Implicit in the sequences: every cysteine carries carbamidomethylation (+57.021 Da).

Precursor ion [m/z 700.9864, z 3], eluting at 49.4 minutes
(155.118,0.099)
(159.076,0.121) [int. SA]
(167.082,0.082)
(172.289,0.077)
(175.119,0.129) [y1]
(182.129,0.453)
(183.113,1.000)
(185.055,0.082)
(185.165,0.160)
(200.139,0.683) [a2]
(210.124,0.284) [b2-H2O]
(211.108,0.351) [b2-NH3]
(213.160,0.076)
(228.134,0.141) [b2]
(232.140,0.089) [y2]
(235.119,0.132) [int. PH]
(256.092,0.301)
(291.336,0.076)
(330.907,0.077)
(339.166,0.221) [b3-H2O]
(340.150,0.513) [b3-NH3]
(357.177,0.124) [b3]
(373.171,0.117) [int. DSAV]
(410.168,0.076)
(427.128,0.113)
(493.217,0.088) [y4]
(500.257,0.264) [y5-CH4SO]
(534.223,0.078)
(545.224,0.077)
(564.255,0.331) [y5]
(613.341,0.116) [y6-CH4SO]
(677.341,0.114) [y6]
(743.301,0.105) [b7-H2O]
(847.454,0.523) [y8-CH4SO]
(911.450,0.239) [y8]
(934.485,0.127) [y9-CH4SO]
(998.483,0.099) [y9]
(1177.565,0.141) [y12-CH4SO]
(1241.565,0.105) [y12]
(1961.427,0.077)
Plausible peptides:
#1 QVEMDSAVGDASPHIANM(ox)GR - confident, 99%
Calculated mass: 2099.9364 Da; Cleavages seen: 10 of 19; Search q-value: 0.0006; Measured neutral mass: 2099.937 Da; Residues the ladder does not order: Q1-V2, M4-V8, G9-A11, P13-H14, N17-M18

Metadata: The proteins were cleaved with trypsin. The mass spectrometer was Q Exactive.